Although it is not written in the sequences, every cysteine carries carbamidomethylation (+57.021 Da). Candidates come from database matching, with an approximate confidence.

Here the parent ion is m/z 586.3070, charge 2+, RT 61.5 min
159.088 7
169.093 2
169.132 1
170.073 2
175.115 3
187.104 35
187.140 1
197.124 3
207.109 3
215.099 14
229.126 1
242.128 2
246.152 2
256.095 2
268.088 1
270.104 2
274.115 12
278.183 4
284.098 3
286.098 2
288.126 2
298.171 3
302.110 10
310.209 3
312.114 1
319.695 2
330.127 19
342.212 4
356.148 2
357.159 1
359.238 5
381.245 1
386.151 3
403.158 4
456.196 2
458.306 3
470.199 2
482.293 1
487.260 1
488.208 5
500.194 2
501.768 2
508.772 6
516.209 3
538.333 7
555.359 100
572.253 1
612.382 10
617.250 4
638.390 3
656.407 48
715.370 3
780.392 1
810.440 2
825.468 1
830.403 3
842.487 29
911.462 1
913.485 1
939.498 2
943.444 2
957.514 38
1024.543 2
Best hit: DVDWTPVLAR
Confidence: 0.99
Chemical formula: C53H82N14O16
Calculated mass: 1170.6033 Da
Precursor error: -3.3 ppm
Intensity explained: 70%
Bonds covered: 7 of 9
Order taken from the database: D1-V2, A9-R10
What each peak is: 215.099 = b2, 229.126 = y2-NH3, 246.152 = y2, 278.183 = y5++, 302.110 = internal DW, 310.209 = internal PVL, 312.114 = b3-H2O, 330.127 = b3, 342.212 = y3-NH3, 359.238 = y3, 381.245 = internal PVLA, 403.158 = internal DWT, 458.306 = y4, 488.208 = a4, 516.209 = b4, 538.333 = y5-NH3, 555.359 = y5, 617.250 = b5, 638.390 = y6-H2O, 656.407 = y6, 825.468 = y7-NH3, 842.487 = y7, 939.498 = y8-H2O, 957.514 = y8

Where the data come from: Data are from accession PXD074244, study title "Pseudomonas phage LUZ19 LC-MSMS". The biological material was derived from Pseudomonas phage LUZ19. SDT buffer lysis (SDS, DTT, 95°C), FASP trypsin digestion; nanoLC on Acclaim PepMap C18 (100 min gradient) with Impact II QTOF, CaptiveSpray nanoBooster, data-dependent CID MS/MS. Digestion of the proteins employed trypsin. Acquisition was done on impact II.